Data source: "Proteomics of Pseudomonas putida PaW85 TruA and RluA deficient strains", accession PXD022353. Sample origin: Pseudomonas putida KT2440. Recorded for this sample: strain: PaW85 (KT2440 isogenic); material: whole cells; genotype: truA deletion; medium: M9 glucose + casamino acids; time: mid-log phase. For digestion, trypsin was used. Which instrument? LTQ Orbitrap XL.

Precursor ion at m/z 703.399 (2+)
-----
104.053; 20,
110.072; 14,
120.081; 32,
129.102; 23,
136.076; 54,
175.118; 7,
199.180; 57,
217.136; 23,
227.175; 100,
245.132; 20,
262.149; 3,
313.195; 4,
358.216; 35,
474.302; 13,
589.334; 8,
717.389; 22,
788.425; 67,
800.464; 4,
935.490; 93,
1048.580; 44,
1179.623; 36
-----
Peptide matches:
#1 LLMLFAQDVLSR	99%
Chemical formula: C64H108N16O17S
Calculated mass: 1404.7799 Da
Bond coverage: 9 of 11
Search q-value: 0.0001
Identified fragments: 175.118 [y1] | 262.149 [y2] | 474.302 [y4] | 589.334 [y5] | 717.389 [y6] | 788.425 [y7] | 935.490 [y8] | 1048.580 [y9] | 1179.623 [y10] | 227.175 [b2] | 358.216 [b3] | 199.180 [a2] | 217.136 [int. LM-CO] | 245.132 [int. LM] | 104.053 [imm(M)] | 120.081 [imm(F)]